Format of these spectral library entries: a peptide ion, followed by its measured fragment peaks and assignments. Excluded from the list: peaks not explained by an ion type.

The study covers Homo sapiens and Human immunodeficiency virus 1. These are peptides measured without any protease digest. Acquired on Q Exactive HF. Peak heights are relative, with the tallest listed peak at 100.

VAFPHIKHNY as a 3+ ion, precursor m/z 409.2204
{1126.576, 19} y9
{1055.541, 11} y8
{908.471, 100} y7
{891.445, 15} y7-NH3
{811.420, 47} y6
{794.392, 7} y6-NH3
{727.397, 9} int. PHIKHN
{674.361, 11} y5
{561.277, 7} y4
{433.182, 10} y3
{296.123, 8} y2
{279.097, 5} y2-NH3
{182.081, 24} y1
{171.112, 11} b2
{143.118, 23} a2
{136.075, 34} imm. Y
{120.081, 85} imm. F
{110.071, 20} imm. H
{86.096, 46} imm. L/I
Assignment confidence: secure, 99%